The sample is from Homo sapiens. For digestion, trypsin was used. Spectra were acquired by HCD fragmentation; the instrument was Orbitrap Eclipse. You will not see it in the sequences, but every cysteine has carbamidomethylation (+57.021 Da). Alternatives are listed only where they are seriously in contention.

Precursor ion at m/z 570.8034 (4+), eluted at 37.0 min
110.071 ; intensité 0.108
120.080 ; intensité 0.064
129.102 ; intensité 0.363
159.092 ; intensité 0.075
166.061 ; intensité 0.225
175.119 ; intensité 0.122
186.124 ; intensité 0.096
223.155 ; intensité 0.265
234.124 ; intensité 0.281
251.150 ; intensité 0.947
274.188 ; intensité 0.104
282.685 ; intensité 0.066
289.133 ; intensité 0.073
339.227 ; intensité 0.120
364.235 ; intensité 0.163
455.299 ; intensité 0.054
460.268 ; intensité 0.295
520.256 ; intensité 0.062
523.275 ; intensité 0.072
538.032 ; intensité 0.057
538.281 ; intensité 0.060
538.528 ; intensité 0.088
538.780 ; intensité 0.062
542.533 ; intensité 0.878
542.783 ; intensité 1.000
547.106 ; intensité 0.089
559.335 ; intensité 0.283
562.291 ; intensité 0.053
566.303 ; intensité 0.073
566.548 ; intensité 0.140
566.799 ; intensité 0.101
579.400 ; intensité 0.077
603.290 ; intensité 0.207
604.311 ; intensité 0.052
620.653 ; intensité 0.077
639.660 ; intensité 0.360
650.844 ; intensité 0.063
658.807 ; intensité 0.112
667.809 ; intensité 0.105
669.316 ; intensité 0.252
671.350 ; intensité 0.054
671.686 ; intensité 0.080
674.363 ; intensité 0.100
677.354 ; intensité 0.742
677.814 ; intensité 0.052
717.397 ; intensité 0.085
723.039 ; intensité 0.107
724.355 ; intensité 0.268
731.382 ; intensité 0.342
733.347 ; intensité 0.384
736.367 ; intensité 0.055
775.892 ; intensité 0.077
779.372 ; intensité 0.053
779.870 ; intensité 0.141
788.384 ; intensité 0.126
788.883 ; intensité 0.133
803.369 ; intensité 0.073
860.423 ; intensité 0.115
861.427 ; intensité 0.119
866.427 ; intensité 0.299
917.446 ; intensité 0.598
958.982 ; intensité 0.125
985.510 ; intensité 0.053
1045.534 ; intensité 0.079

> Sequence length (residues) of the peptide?
It has 20 residues.

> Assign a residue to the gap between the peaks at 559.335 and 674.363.
The residue matching the gap of 115.028 is aspartate (D), residue mass 115.027.

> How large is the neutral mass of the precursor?
Applying (m/z − 1.00728) × 4 yields 2279.184 Da.

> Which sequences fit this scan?
1. LHIGKGVQLECKGEGDVWVR (high)

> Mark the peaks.
Imm-H 110.071; Imm-W 159.092; y1 175.119; internal GK 186.124; a2 223.155; b2 251.150; y2 274.188; internal CK 289.133; b3 364.235; y3 460.268; y9++ 523.275; y19++++ 542.533; y19++++ isotope 542.783; y4 559.335; prec-H2O++++ 566.303; prec-NH3++++ 566.548; prec-NH3++++ isotope 566.799; y10++ 603.290; y16+++ 620.653; y17+++ 639.660; y11-H2O++ 658.807; y11++ 667.809; y5 674.363; y18+++ 677.354; y19+++ 723.039; y12++ 724.355; y6 731.382; y13-H2O++ 779.372; y13-NH3++ 779.870; y13++ 788.384; y13++ isotope 788.883; y7 860.423; b16++ 861.427; y15++ 866.427; y8 917.446; y17++ 958.982; y9 1045.534